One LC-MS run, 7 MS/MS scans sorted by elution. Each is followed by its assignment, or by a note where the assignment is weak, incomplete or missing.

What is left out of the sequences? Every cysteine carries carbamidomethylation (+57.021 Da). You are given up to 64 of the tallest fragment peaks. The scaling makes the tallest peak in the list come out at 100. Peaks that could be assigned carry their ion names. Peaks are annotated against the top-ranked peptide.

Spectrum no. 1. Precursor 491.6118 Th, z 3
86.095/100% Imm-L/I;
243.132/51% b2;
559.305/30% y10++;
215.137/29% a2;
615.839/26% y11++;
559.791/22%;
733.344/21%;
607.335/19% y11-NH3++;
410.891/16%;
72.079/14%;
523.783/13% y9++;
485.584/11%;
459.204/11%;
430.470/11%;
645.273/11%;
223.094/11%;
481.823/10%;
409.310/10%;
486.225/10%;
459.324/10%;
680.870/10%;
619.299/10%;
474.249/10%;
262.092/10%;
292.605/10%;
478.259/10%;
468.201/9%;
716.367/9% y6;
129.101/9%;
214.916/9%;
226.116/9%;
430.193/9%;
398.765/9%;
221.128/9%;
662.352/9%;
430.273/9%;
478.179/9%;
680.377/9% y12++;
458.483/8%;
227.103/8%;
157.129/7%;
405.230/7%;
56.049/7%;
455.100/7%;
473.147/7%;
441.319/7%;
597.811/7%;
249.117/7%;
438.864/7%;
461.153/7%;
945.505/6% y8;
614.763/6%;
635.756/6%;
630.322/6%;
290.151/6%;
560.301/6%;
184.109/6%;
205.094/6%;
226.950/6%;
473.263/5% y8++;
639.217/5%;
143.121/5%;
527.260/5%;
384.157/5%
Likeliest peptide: IEIATTKPTNTQR (99%)
Chemical formula: C62H109N19O22
Theoretical neutral mass: 1471.7995 Da
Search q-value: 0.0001

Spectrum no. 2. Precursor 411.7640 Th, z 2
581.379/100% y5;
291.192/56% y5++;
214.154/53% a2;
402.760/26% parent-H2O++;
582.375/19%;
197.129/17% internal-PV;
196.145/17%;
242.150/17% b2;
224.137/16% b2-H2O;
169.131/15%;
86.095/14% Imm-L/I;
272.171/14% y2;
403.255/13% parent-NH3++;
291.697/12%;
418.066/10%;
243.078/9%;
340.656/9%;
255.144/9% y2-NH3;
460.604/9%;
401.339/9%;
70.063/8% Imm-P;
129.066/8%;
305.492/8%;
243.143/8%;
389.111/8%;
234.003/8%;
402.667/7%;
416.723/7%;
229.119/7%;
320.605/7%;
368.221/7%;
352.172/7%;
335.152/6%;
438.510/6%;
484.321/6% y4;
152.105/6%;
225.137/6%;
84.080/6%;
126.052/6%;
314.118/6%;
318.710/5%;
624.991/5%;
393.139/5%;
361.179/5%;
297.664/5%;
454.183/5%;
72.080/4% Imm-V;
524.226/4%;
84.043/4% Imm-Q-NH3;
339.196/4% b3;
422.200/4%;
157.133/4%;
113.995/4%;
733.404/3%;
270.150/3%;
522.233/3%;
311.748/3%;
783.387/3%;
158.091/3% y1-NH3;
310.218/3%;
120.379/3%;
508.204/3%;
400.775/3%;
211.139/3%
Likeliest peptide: QIPVLPR (75%)

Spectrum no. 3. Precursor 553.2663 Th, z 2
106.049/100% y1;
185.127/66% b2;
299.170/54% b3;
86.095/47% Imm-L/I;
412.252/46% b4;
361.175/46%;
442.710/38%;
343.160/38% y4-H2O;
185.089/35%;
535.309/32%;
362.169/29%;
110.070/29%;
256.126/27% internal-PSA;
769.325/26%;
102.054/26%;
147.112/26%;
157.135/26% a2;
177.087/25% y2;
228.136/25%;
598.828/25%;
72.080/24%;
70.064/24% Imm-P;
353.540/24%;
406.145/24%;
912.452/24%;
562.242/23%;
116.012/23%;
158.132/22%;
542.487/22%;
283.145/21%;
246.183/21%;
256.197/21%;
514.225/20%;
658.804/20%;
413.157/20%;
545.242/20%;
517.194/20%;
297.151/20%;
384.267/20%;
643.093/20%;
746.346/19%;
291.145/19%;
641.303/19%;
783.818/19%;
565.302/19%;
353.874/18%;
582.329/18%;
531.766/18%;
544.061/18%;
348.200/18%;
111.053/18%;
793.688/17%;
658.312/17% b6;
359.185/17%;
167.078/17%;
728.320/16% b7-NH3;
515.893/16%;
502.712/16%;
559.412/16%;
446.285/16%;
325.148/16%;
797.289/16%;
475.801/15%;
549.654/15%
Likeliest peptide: ALNIDMSPSAS (99%)
Chemical formula: C45H76N12O18S
Theoretical neutral mass: 1104.5121 Da
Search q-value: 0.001

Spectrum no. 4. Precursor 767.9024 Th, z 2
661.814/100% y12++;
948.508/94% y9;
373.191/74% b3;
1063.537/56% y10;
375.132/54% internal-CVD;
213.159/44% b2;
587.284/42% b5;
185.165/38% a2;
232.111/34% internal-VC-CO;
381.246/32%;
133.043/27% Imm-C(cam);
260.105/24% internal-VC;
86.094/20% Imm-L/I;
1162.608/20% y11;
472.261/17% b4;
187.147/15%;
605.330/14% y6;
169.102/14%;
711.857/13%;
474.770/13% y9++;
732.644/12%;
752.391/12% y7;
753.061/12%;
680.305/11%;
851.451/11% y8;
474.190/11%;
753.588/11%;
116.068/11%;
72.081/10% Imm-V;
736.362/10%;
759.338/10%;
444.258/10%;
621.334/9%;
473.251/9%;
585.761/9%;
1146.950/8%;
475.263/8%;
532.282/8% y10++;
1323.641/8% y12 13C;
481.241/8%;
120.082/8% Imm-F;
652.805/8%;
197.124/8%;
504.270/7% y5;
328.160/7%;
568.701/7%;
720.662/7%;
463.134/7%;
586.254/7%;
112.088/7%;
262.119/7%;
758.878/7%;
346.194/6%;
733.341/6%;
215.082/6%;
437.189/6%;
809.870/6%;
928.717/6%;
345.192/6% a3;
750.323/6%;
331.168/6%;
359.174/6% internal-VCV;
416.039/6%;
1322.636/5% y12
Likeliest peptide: LVCVDPVFTNTAAK (99%)
Chemical formula: C68H111N17O21S
Theoretical neutral mass: 1533.7861 Da
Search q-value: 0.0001

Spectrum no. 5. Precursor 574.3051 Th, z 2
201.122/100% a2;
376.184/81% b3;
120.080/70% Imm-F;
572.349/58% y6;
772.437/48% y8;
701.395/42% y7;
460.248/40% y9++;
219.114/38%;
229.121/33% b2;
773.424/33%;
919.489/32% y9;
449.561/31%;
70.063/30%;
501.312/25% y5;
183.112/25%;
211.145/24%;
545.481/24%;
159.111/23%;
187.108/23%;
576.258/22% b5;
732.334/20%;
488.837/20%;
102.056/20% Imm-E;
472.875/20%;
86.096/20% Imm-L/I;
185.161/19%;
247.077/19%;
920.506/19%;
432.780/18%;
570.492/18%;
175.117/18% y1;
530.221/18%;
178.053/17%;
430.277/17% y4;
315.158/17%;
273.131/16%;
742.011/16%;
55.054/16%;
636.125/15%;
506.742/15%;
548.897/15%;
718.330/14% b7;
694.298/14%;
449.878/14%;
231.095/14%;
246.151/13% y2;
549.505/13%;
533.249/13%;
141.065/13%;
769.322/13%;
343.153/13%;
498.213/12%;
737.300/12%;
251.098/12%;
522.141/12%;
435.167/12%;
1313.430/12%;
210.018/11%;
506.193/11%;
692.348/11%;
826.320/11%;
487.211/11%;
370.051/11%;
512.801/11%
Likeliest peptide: DLFAEAALAAR (90%)
Chemical formula: C51H82N14O16
Theoretical neutral mass: 1146.6033 Da
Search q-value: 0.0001

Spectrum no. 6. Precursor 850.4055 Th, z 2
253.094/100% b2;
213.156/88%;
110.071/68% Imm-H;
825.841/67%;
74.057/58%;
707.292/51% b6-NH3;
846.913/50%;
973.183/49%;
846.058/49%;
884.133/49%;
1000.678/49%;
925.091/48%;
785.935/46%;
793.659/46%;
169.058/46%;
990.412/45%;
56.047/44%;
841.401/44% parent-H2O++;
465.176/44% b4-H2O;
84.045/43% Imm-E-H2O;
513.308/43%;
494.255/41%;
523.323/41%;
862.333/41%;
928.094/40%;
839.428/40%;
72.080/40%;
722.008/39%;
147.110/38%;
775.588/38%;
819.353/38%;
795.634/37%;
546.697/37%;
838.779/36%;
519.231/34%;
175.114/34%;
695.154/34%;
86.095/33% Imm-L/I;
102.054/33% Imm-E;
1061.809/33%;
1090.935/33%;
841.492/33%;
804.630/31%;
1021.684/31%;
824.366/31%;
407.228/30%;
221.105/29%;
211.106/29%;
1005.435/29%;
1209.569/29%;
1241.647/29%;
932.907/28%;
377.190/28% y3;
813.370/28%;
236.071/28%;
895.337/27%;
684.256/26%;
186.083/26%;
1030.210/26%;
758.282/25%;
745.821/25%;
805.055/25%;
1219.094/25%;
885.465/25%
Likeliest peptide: HDTEQIDELLEAMR (60%)

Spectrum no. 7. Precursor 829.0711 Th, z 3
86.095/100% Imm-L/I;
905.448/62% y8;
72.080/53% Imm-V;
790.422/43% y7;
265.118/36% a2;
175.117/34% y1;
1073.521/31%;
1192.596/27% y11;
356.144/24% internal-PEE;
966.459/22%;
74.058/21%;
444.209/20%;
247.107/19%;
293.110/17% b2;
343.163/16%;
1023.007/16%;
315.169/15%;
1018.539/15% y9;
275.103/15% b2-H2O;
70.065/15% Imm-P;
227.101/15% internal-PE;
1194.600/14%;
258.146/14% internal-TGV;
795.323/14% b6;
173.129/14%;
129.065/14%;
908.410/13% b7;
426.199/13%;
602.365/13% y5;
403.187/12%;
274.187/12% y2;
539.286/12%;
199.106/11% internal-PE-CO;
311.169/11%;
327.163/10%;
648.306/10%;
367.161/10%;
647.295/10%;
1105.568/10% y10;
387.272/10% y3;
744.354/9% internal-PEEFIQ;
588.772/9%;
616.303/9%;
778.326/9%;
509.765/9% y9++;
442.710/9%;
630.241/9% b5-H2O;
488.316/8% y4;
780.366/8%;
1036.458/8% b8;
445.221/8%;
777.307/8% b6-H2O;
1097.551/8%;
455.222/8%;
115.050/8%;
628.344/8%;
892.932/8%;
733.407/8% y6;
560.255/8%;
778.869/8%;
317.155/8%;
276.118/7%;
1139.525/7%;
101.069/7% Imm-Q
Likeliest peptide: EYPEEFIQTGVSSIDGMNTLVR (99%)
Chemical formula: C108H169N27O38S
Theoretical neutral mass: 2484.1843 Da
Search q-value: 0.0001

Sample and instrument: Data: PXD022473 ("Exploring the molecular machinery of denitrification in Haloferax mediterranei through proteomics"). Species of origin: Haloferax mediterranei ATCC 33500. Experimental condition: strain: R-4 (ATCC 33500); material: membrane fraction (detergent micelles); genotype: wild type; treatment: anaerobic with 50 mM nitrate (denitrifying); time: 6 days anaerobic incubation; medium: 20% salt water with 0.5% yeast extract; extract: Triton X-100 solubilised membrane proteins; method: reversed-phase peptide LC, positive ESI QTOF, Auto MS/MS. Protease: trypsin. Fragmentation = CID.